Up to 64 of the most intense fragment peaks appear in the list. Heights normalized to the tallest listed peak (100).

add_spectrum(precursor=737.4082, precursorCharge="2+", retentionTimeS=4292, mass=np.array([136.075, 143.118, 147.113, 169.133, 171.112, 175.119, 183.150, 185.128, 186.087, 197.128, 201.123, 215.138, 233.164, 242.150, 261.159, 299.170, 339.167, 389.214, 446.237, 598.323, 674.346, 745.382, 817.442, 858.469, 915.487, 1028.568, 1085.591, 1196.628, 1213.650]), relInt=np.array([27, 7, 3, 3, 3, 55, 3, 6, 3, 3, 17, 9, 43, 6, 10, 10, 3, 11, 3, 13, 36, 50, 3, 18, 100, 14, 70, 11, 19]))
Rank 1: FIQGLGLAGVEVDR
Chance of being right: 0.99
Formula: C66H108N18O20 | Theoretical neutral mass: 1472.7987 Da | Error: +2.1 ppm | Measured neutral mass: 1472.802 Da
Peak identities: 143.118 -> internal GL-CO | 171.112 -> internal GL | 175.119 -> y1 | 185.128 -> internal LA | 186.087 -> internal QG | 233.164 -> a2 | 242.150 -> internal IQ | 261.159 -> b2 | 299.170 -> internal IQG | 389.214 -> b3 | 446.237 -> b4 | 674.346 -> y6 | 745.382 -> y7 | 858.469 -> y8 | 915.487 -> y9 | 1028.568 -> y10 | 1085.591 -> b11 | 1196.628 -> y12-NH3 | 1213.650 -> y12

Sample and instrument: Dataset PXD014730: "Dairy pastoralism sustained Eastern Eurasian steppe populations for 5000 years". Proteolysis was carried out with trypsin. Tandem mass spectra were obtained on Q Exactive.